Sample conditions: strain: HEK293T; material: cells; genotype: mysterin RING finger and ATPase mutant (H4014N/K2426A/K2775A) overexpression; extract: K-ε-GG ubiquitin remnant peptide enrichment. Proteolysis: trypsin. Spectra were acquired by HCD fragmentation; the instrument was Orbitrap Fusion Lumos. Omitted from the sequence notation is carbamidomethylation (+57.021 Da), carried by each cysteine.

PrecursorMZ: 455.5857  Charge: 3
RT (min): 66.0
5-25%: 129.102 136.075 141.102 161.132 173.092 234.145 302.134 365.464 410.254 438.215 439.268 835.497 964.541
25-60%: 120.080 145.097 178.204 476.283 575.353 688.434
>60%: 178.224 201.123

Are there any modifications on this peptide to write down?
Yes. Present: a diglycine remnant of ubiquitin on K9.

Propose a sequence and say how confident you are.
DITAEFLVK[+114.0429]SK
Match confidence: very high
Also possible: none

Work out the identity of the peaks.
y2 +SK 234.15; y3 +K[+114.0429] 476.28; y4 +V 575.35; y5 +L 688.43; y6 +F 835.50; y7 +E 964.54; y1-H2O 129.10; a2 201.12; int. TA-CO 145.10; int. TA 173.09; int. TAE 302.13; immonium F 120.08

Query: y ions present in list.
y2, y3, y4, y5, y6 and y7.

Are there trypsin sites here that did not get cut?
None present.